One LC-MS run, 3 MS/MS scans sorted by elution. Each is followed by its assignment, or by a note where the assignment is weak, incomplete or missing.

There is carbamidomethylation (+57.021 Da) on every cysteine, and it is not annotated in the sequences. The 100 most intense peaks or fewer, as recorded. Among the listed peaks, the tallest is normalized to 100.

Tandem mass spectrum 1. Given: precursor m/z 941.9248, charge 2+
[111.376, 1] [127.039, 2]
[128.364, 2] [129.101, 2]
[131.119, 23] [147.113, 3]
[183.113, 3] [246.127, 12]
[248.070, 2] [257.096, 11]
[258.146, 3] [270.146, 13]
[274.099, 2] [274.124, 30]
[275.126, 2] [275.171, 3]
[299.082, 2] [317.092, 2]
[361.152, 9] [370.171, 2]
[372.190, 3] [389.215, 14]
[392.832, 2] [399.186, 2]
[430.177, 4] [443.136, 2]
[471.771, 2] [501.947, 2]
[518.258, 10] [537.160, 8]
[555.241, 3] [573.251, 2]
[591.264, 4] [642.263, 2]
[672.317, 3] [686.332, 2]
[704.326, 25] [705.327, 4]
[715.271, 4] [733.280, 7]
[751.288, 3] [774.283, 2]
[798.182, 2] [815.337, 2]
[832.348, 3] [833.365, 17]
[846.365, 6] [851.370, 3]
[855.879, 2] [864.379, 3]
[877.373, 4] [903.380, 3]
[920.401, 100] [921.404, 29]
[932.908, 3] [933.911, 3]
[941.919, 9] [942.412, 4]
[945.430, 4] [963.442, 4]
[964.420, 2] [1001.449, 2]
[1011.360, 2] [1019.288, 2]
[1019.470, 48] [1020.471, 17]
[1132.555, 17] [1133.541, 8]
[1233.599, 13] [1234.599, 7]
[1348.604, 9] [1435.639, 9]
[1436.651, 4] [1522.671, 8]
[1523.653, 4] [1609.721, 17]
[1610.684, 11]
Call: LCSSSDTLVSEGEENQK (confidence 0.99)
Source protein: Protein FAM83B (FAM83B, Q5T0W9); Protein positions: 800-816; Neutral mass: 1881.835 Da
Fragment annotation:
147.113  y1 +K
275.171  y2 +Q
389.215  y3 +N
518.258  y4 +E
704.326  y6 +GE
833.365  y7 +E
920.401  y8 +S
1019.470  y9 +V
1132.555  y10 +L
1233.599  y11 +T
1348.604  y12 +D
1435.639  y13 +S
1522.671  y14 +S
1609.721  y15 +S
274.124  b2 +LC
361.152  b3 +S
751.288  b7
864.379  b8 +L
963.442  b9 +V
258.146  y2-NH3
372.190  y3-NH3
815.337  y7-H2O
903.380  y8-NH3
1001.449  y9-H2O
430.177  b4-H2O
733.280  b7-H2O
846.365  b8-H2O
945.430  b9-H2O
246.127  a2
932.908  precursor-H2O²⁺
941.919  precursor²⁺
248.070  internal CS
275.126  b2 isotope
705.327  y6 isotope
921.404  y8 isotope
1020.471  y9 isotope
1234.599  y11 isotope
1436.651  y13 isotope

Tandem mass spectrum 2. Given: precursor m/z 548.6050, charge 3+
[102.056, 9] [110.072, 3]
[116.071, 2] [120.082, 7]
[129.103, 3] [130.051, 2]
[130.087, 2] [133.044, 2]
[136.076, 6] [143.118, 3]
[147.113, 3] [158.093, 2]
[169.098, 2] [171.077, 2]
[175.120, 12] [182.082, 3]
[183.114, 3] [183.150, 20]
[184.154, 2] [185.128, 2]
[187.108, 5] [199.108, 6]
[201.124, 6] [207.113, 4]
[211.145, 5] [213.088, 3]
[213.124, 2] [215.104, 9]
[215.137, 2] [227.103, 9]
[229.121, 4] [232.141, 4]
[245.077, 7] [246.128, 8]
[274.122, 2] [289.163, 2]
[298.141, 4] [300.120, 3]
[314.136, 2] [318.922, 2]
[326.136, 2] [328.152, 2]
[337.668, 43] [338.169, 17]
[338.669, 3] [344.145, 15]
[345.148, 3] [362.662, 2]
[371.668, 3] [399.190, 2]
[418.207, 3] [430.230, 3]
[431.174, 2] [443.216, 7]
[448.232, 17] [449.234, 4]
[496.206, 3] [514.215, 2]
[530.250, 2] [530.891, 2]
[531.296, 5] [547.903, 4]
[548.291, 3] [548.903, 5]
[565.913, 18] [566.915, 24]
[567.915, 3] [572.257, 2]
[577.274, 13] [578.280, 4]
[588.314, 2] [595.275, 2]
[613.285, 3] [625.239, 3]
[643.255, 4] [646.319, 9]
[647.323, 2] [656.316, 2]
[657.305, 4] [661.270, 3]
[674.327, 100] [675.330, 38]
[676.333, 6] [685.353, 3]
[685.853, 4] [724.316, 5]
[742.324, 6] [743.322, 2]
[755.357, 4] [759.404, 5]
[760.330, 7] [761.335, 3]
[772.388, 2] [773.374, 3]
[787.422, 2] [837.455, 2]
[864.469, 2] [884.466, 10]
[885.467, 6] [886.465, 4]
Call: VDEVSTEPIPESWR (confidence 0.99)
Source protein: Long-chain fatty acid transport protein 2 (SLC27A2, O14975); Protein positions: 198-211; Neutral mass: 1642.793 Da
Fragment annotation:
175.120  y1 +R
448.232  y3 +SW
577.274  y4 +E
674.327  y5 +P
337.668  y5²⁺
884.466  y7 +PI
215.104  b2 +VD
344.145  b3 +E
443.216  b4 +V
530.250  b5 +S
158.093  y1-NH3
656.316  y5-H2O
657.305  y5-NH3
326.136  b3-H2O
613.285  b6-H2O
742.324  b7-H2O
187.108  a2
183.150  internal PI-CO
199.108  internal EP-CO
201.124  internal EV-CO
211.145  internal PI
227.103  internal EP
229.121  internal EV
245.077  internal DE
314.136  internal PES
328.152  internal TEP
102.056  imm. E
184.154  internal PI-CO isotope
338.169  y5²⁺ isotope
338.669  y5²⁺ 2nd isotope
345.148  b3 isotope
449.234  y3 isotope
578.280  y4 isotope
675.330  y5 isotope
676.333  y5 2nd isotope
743.322  b7-H2O isotope
885.467  y7 isotope
886.465  y7 2nd isotope

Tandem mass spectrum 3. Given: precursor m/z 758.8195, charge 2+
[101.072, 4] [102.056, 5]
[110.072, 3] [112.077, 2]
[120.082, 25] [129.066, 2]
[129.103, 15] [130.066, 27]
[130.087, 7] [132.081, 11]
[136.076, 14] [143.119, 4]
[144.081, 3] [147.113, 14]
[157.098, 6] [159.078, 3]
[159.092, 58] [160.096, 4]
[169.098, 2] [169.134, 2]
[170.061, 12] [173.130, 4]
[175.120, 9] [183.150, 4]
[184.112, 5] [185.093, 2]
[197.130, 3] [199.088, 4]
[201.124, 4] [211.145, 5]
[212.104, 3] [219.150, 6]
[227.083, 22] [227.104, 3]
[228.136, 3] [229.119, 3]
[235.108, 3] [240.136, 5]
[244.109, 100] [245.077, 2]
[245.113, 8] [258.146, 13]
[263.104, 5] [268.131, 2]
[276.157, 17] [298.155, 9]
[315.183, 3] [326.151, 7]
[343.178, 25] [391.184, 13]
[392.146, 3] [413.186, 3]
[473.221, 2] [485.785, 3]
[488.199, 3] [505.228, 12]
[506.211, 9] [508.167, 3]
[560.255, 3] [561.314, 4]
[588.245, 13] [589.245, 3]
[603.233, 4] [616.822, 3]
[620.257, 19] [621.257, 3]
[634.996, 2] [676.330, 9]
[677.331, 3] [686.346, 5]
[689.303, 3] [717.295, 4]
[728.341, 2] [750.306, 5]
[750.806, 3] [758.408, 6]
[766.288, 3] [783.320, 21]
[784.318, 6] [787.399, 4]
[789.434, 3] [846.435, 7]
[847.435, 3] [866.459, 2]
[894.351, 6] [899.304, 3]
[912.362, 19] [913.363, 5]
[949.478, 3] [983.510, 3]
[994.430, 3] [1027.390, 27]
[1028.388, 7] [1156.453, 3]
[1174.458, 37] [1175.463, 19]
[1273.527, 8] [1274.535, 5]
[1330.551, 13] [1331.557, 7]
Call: WGVFDEYNN(deam)DEK (confidence 0.75); else WGVFDEYN(deam)NDEK (confidence 0.25)
Source protein: Calcium-activated chloride channel regulator 1 (CLCA1, A8K7I4); Protein positions: 163-174; Neutral mass: 1515.624 Da
Fragment annotation, assuming the first:
147.113  y1 +K
276.157  y2 +E
391.184  y3 +D
506.211  y4 +N(deam)
620.257  y5 +N
783.320  y6 +Y
912.362  y7 +E
1027.390  y8 +D
1174.458  y9 +F
1273.527  y10 +V
1330.551  y11 +G
244.109  b2 +WG
343.178  b3 +V
129.103  y1-H2O
130.087  y1-NH3
258.146  y2-H2O
488.199  y4-H2O
603.233  y5-NH3
766.288  y6-NH3
894.351  y7-H2O
1156.453  y9-H2O
315.183  a3
750.306  precursor-NH3²⁺
157.098  internal GV
235.108  internal FD-CO
245.077  internal DE
263.104  internal FD
392.146  internal FDE
508.167  internal YNN(deam)D
102.056  imm. E
120.082  imm. F
136.076  imm. Y
159.092  imm. W
160.096  imm. W isotope
245.113  b2 isotope
621.257  y5 isotope
750.806  precursor-NH3²⁺ isotope
784.318  y6 isotope
913.363  y7 isotope
1028.388  y8 isotope
1175.463  y9 isotope
1274.535  y10 isotope
1331.557  y11 isotope

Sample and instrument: The analysed material came from Homo sapiens. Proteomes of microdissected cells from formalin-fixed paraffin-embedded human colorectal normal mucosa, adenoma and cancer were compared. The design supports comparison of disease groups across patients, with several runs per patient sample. The sample: material: colorectal tissue, microdissected cells (FFPE); clinical group: adenoma. Protease for the digest: trypsin. These are HCD spectra.